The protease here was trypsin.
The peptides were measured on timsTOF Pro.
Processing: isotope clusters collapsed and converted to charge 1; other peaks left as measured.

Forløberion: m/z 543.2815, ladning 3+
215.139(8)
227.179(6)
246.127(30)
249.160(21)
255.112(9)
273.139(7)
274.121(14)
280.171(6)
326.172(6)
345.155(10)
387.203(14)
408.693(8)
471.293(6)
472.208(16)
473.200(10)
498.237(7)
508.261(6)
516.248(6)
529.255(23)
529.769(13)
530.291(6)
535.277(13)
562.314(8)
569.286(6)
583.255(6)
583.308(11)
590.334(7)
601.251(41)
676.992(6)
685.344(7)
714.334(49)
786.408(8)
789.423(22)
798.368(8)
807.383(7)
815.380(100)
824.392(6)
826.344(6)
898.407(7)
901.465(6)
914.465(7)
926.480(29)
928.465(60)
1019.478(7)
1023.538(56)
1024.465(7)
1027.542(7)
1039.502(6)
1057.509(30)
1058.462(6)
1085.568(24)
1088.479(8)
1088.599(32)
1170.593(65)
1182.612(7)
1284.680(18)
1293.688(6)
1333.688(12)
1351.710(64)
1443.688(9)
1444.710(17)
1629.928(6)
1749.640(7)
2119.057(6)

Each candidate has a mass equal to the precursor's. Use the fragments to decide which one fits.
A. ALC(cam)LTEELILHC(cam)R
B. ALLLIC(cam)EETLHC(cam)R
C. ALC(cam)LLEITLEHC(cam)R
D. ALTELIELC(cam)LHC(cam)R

Option C. Matching b and y ions: 6 for A, 4 for B, 10 for C and 3 for D.

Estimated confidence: firm, 99%
Fragment assignments: y3 at 472.208 | y4 at 601.251 | y5 at 714.334 | y6 at 815.380 | y7 at 928.465 | y8 at 1057.509 | y8^2+ at 529.255 | y9 at 1170.593 | b3 at 345.155 | b11 at 1293.688 | y8-H2O at 1039.502 | int(IT) at 215.139 | int(LC(cam)-CO) at 246.127 | int(LC(cam)) at 274.121 | int(LC(cam)L) at 387.203 | int(C(cam)LLE) at 516.248